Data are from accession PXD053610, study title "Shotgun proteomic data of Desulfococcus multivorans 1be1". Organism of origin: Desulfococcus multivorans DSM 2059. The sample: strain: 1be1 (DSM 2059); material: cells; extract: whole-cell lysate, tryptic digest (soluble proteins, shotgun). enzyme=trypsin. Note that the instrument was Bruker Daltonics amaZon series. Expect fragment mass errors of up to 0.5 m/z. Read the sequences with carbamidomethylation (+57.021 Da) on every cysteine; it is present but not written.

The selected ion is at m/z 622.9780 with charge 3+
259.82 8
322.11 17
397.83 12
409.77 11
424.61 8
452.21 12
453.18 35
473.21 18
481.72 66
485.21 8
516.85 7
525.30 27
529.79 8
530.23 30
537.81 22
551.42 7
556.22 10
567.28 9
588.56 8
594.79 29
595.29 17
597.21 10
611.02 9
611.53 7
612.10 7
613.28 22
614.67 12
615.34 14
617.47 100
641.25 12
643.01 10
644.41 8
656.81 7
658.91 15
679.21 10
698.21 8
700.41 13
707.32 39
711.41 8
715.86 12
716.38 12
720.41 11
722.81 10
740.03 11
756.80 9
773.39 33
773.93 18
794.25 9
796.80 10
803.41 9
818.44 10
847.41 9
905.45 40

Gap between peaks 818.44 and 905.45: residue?
Difference 87.01, in line with serine (S) (residue mass 87.03).

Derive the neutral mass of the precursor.
It comes to 1865.912 Da, via (m/z − 1.00728) × 3.

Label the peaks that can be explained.
y2 (322.11); y6++ (397.83); b7++ (409.77); b8++ (453.18); y8++ (481.72); y9++ (525.30); y4 (551.42); b11++ (594.79); b12++ (658.91); y5 (679.21); y12++ (707.32); b13++ (715.86); y13++ (756.80); b14++ (773.39); y6 (794.25); b7 (818.44); b8 (905.45)

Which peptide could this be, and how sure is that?
KIIVCGFSPADQNDFR
Reliability: 0.99
Competing matches: none found